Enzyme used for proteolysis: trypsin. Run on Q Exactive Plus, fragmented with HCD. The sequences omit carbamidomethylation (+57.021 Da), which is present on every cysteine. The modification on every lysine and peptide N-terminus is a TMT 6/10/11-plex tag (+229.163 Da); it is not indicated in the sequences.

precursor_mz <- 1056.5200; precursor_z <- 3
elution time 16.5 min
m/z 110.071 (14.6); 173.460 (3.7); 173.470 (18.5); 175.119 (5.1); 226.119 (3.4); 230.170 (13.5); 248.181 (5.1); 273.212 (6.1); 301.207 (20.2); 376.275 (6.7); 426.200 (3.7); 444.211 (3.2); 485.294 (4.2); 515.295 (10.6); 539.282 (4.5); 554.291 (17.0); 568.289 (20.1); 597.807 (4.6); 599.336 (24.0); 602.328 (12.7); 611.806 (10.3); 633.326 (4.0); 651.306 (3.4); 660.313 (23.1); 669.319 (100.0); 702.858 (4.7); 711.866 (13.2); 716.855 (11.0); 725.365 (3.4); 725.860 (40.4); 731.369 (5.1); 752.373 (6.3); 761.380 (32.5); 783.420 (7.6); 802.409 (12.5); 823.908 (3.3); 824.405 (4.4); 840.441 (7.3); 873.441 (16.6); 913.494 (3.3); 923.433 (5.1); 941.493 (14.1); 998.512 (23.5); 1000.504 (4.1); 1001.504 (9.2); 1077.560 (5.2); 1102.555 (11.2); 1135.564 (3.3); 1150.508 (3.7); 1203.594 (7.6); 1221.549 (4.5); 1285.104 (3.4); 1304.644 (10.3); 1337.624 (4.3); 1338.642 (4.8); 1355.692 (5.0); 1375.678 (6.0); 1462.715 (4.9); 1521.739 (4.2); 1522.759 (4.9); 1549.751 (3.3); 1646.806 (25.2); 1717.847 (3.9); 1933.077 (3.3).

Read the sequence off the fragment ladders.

The precursor at m/z 1056.5200 with charge 3+ has a neutral mass of 3166.538 Da.

y series, reading in from the C-terminus, initial value water plus a proton (19.018):
y1 175.119: +156.101 = R
y(n) 515.295: +340.176 = residues left unassigned
y(n) 602.328: +87.033 = S
y(n) 731.369: +129.041 = E
y(n) 802.409: +71.040 = A
y(n) 873.441: +71.032 = A
y(n) 1001.504: +128.063 = Q
y(n) 1102.555: +101.051 = T
y(n) 1203.594: +101.039 = T
y(n) 1304.644: +101.050 = T
y(n) 1375.678: +71.034 = A
y(n) 1462.715: +87.037 = S
y(n) 1549.751: +87.036 = S
y(n) 1646.806: +97.055 = P
y(n) 1717.847: +71.041 = A
Subtract the last y ion from the whole peptide (MH+): 1449.70 = residues left unassigned

Starting from a proton (1.007), the b series reads from the N-terminus:
b1 301.207: +300.200 = A with the terminal +229.16
b3 485.294: +184.087 = a gap that could be P + S
b4 599.336: +114.042 = N
b6 783.420: +184.084 = a gap that could be P + S
b7 840.441: +57.021 = G
b8 941.493: +101.052 = T
b9 998.512: +57.019 = G
b10 1135.564: +137.052 = H
b12 1337.624: +202.060 = a gap that could be A + M, or D + S
b14 1521.739: +184.115 = a gap that could be A + L/I

b 1337.624 plus y 1717.847 differs from the neutral mass plus two protons by 113.08 = L/I

Partial sequence: A(184.087 Da)N(184.084 Da)GTGH(202.060 Da)LAPSSATTTQAAES(340.176 Da)R. L is written for L/I.

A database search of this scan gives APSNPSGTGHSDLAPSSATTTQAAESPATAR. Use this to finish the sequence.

184.087 = PS (calculated 184.085)
184.084 = PS (calculated 184.085)
202.060 = SD (calculated 202.059)
340.176 = PATA (calculated 340.175)
The peptide's calculated mass is 3166.533 Da.

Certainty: very strong
Interpreted peaks: {"110.071": "H immonium", "175.119": "y(1)+", "230.170": "whole tag", "273.212": "a(1)+", "301.207": "b(1)+", "444.211": "int(PSSAT)", "485.294": "b(3)+", "515.295": "y(5)+", "568.289": "b(10)++", "599.336": "b(4)+", "602.328": "y(6)+", "611.806": "b(11)++", "660.313": "b(12)-H2O++", "669.319": "b(12)++", "716.855": "b(13)-H2O++", "725.860": "b(13)++", "731.369": "y(7)+", "752.373": "b(14)-H2O++", "761.380": "b(14)++", "783.420": "b(6)+", "802.409": "y(8)+", "823.908": "y(17)++", "824.405": "y(17)++ 13C", "840.441": "b(7)+", "873.441": "y(9)+", "913.494": "a(8)+", "941.493": "b(8)+", "998.512": "b(9)+", "1001.504": "y(10)+", "1102.555": "y(11)+", "1135.564": "b(10)+", "1203.594": "y(12)+", "1285.104": "y(27)++", "1304.644": "y(13)+", "1337.624": "b(12)+", "1375.678": "y(14)+", "1462.715": "y(15)+", "1521.739": "b(14)+", "1549.751": "y(16)+", "1646.806": "y(17)+", "1717.847": "y(18)+"}